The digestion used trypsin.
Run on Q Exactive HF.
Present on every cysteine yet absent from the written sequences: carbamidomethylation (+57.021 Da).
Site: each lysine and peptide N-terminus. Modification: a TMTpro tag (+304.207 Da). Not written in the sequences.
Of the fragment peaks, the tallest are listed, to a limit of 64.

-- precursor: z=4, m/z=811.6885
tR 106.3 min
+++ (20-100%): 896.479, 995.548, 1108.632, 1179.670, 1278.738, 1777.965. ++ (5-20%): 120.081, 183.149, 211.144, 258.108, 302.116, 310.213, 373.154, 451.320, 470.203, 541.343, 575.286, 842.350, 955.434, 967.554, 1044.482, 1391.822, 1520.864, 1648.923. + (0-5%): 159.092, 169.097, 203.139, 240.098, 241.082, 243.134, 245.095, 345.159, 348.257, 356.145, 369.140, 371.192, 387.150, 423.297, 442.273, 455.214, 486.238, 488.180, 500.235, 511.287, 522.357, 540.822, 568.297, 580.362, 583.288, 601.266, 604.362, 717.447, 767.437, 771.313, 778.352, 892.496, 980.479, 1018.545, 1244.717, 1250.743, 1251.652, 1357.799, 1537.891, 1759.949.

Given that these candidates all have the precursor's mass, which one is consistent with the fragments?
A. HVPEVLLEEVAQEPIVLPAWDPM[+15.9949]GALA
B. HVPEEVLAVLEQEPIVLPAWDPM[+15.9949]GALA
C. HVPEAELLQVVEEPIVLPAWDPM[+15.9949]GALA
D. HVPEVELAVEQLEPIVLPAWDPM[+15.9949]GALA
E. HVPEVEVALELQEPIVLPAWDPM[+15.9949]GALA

B, HVPEEVLAVLEQEPIVLPAWDPM[+15.9949]GALA. b and y ion matches: 9 for A, 15 for B, 8 for C, 12 for D and 11 for E.

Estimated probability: 0.99
Ion assignments: 1179.670 [b(8)]; 1278.738 [b(9)]; 1108.632 [b(7)]; 995.548 [b(6)]; 1777.965 [b(13)]; 896.479 [b(5)]; 1391.822 [b(10)]; 1520.864 [b(11)]; 541.343 [b(2)]; 575.286 [y(6)]; 183.149 [internal-PI-CO]; 470.203 [internal-PAWD]; 211.144 [internal-PI]; 258.108 [internal-EQ]; 1648.923 [b(12)]; 373.154 [internal-AWD]; 1044.482 [y(10)]; 310.213 [internal-PIV]; 967.554 [a(6)]; 302.116 [internal-PM[+15.9949]G]; 568.297 [internal-PEEVL]; 442.273 [b(1)]; 240.098 [internal-EQ-H2O]; 1250.743 [a(9)]; 245.095 [internal-PM[+15.9949]]; 203.139 [y(2)]; 1759.949 [b(13)-H2O]; 486.238 [internal-PM[+15.9949]GAL]; 243.134 [internal-LE]; 511.287 [y(6)-CH4SO]; 767.437 [b(4)]; 980.479 [y(10)-CH4SO]; 371.192 [internal-LEQ]; 356.145 [internal-PEE]; 159.092 [Imm-W]; 169.097 [internal-PA]; 423.297 [internal-PIVL]; 455.214 [internal-VPEE]; 500.235 [internal-LEQE]; 387.150 [internal-EQE]; 369.140 [internal-EQE-H2O]